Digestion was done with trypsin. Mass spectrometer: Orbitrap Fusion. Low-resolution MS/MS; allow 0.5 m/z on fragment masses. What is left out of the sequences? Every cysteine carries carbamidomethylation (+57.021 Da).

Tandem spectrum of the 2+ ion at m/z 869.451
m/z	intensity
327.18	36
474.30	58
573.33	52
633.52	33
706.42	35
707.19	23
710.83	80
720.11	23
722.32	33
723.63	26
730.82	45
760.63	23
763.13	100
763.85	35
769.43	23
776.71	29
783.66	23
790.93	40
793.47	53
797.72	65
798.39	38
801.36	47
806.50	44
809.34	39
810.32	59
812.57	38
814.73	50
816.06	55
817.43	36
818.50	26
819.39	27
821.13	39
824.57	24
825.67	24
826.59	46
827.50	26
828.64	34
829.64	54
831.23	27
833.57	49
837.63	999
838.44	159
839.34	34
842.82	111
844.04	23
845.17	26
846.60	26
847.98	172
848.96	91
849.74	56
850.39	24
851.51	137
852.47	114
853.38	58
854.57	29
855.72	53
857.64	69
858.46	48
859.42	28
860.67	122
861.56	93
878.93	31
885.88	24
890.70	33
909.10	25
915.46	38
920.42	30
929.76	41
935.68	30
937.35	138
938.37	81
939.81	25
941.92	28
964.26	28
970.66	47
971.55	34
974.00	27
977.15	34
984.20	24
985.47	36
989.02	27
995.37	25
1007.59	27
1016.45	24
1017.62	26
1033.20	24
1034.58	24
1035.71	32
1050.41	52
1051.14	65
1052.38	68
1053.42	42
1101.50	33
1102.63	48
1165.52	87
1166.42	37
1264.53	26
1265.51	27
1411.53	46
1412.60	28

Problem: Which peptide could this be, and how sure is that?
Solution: NVIFVIDQSGSM[Oxidation]AGRK
Confidence in the match: 99%

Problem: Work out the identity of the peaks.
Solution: 327.18 (b3), 474.30 (b4), 573.33 (b5), 722.32 (y7), 763.13 (y14^2), 801.36 (b7), 809.34 (y8), 860.67 (precursor-H2O^2), 920.42 (y9-NH3), 937.35 (y9), 938.37 (y9 M+1), 1016.45 (b9), 1052.38 (y10), 1053.42 (y10 M+1), 1165.52 (y11), 1166.42 (y11 M+1), 1264.53 (y12)

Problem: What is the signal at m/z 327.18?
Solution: Ion: b3. m/z: 327.18. Corresponds to the first 3 residues (NVI), charge 1+.

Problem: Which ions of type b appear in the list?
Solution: b3, b4, b5, b7 and b9.

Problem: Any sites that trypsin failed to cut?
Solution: 1, C-terminal to R15.

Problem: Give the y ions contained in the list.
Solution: y7, y8, y9, y10, y11, y12 and y14.